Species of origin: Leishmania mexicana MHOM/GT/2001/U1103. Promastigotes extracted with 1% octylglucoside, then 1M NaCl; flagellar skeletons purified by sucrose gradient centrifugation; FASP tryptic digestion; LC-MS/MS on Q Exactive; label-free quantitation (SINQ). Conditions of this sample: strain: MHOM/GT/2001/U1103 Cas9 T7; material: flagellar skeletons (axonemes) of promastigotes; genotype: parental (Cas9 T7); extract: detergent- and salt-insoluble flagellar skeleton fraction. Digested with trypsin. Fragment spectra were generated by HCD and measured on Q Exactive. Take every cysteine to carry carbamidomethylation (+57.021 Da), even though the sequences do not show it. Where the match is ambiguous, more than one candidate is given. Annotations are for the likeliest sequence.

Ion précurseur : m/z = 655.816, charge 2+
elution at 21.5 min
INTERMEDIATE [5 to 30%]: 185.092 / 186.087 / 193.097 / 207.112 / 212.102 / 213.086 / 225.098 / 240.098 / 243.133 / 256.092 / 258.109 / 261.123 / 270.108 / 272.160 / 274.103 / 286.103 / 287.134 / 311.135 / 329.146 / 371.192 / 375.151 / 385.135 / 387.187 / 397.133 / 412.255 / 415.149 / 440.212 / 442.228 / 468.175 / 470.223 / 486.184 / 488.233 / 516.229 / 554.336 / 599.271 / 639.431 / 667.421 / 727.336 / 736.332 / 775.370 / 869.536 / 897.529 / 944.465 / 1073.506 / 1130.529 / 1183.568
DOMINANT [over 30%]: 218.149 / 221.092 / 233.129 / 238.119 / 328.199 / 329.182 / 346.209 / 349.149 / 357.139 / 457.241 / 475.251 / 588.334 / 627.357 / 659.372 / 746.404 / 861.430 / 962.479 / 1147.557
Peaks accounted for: 186.09 is internal GQ | 193.10 is a_2 | 218.15 is y_2 | 221.09 is b_2 | 240.10 is internal EQ-H2O | 243.13 is internal IE | 256.09 is internal DSA-H2O | 258.11 is internal EQ | 272.16 is internal SAI | 274.10 is internal DSA | 287.13 is internal GQT | 311.14 is internal EQA-H2O | 328.20 is y_3-H2O | 329.15 is internal EQA | 329.18 is y_3-NH3 | 346.21 is y_3 | 349.15 is b_3 | 371.19 is internal IEQ | 375.15 is internal TDSA | 387.19 is internal DSAI | 442.23 is internal AIEQ | 457.24 is y_4-H2O | 475.25 is y_4 | 588.33 is y_5 | 659.37 is y_6 | 746.40 is y_7 | 861.43 is y_8 | 944.47 is y_9-H2O | 962.48 is y_9 | 1073.51 is y_10-NH3 | 1130.53 is y_11-NH3 | 1147.56 is y_11
Interpretation: YGQTDSAIEQAK
Confidence: 99%
Chemical formula: C55H87N15O22
Matched intensity: 64%
Protein: Uncharacterized protein (LMXM_31_1910, E9B2W9)
Location: 198-209
Precursor neutral mass: 1309.617 Da
Order not fixed by the main ion series: A11-K12